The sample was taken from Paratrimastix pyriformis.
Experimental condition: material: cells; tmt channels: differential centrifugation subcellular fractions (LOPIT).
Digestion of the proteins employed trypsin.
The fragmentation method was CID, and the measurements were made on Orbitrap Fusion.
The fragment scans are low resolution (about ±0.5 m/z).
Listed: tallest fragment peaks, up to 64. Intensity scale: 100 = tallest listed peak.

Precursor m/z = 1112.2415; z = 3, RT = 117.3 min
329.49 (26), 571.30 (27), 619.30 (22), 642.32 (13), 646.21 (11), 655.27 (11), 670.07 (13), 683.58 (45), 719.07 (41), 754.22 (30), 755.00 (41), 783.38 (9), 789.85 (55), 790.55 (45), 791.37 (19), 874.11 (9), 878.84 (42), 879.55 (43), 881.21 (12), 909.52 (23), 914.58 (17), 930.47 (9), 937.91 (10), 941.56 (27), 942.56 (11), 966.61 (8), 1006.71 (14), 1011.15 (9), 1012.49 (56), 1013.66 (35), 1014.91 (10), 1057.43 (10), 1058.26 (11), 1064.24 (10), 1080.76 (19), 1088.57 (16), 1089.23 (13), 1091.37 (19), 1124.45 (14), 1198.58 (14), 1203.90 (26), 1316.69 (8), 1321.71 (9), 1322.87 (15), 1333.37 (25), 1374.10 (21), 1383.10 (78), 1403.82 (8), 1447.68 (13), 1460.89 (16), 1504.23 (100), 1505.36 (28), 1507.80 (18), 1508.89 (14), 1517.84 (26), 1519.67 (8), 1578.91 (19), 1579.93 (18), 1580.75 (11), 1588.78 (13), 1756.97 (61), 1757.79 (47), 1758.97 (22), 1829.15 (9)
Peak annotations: 1504.23 is b29++ | 1383.10 is b27++ | 1756.97 is y18 | 1012.49 is b7 | 789.85 is b14++ | 1757.79 is y18 M+1 | 683.58 is b11++ | 878.84 is y18++ | 719.07 is b12++ | 1013.66 is b7 M+1 | 571.30 is y5 | 941.56 is b6 | 329.49 is y3 | 1517.84 is y15 | 1333.37 is b26++ | 909.52 is b17++ | 619.30 is b9++ | 1374.10 is b27-H2O++ or b27-NH3++ | 1578.91 is b14 | 1579.93 is b14 M+1 | 1507.80 is b13 | 914.58 is y19++ | 1460.89 is y14 | 1088.57 is y10 | 1508.89 is b13 M+1 | 1124.45 is b22++ | 1447.68 is b28++ | 1588.78 is y16 | 642.32 is b3 | 942.56 is b6 M+1 | 655.27 is b10++ | 937.91 is b18++ | 783.38 is y7 | 930.47 is y8 | 874.11 is b16++ | 966.61 is b19++ | 1316.69 is y12 | 1403.82 is y13
Candidate peptides:
* (tmt)-HFQIADAPQAGAAAPAAGGSLDGTM(ox)LVEIGPR, 99%
Chemical formula: C142[13C]4H233N40[15N]O46S | Mass error: +1.4 ppm | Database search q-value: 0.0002 | Measured neutral mass: 3333.703 Da